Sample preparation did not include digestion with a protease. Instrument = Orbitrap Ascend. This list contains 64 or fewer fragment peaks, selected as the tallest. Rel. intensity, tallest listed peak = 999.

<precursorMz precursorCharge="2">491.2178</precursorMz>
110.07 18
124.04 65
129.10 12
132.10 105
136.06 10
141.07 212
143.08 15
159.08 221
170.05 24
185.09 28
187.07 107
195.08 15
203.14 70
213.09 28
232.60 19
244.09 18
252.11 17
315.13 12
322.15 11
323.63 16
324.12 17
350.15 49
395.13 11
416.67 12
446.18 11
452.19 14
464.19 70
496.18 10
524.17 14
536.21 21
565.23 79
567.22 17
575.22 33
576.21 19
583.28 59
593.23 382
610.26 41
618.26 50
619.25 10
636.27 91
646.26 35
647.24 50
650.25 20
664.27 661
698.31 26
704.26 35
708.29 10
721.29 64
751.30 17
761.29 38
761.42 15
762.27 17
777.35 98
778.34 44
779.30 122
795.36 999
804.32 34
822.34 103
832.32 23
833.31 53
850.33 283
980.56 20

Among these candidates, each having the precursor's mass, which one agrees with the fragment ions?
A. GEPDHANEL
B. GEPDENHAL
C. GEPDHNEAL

Option C.

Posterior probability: 99%
Labelled peaks: {"imm H": 110.07, "y1": 132.10, "a2": 159.08, "int PD-CO": 185.09, "b2": 187.07, "y2": 203.14, "int PD": 213.09, "int NE": 244.09, "int HN": 252.11, "int NEA": 315.13, "int PDH": 350.15, "b8-H2O(2+)": 416.67, "int HNEA": 452.19, "int PDHN": 464.19, "int DHNE": 496.18, "b5": 536.21, "y5": 583.28, "int PDHNE": 593.23, "b6": 650.25, "int PDHNEA": 664.27, "y6": 698.31, "a7": 751.30, "b7-H2O": 761.29, "b7-NH3": 762.27, "y7-H2O": 777.35, "y7-NH3": 778.34, "b7": 779.30, "y7": 795.36, "a8": 822.34, "b8-H2O": 832.32, "b8-NH3": 833.31, "b8": 850.33}